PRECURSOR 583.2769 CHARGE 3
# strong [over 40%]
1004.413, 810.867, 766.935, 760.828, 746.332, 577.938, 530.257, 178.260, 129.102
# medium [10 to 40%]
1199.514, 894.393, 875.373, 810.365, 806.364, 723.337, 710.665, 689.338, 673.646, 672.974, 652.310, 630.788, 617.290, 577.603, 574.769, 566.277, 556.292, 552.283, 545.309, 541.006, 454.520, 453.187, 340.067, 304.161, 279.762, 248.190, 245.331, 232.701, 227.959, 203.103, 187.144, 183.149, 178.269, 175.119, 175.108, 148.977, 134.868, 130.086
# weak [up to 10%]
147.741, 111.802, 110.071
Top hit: KVMEQKEEESPEER
Confidence: 99%
Theoretical neutral mass: 1746.8094 Da
Precursor mass error: -0.3 ppm
Protein's organism: Saccharomyces cerevisiae
Neutral mass: 1746.809 Da
Peak identities:
175.119 y1
304.161 y2
530.257 y4
577.603 p-NH3(3+)
577.938 p-NH3(3+) 13C
617.290 y5
630.788 y10(2+)
746.332 y6
760.828 y12(2+)
810.365 y13(2+)
810.867 y13(2+) 13C
875.373 y7
1004.413 y8

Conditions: The sample was obtained from Saccharomyces cerevisiae. The proteins were cleaved with trypsin. Acquired on Orbitrap Fusion Lumos.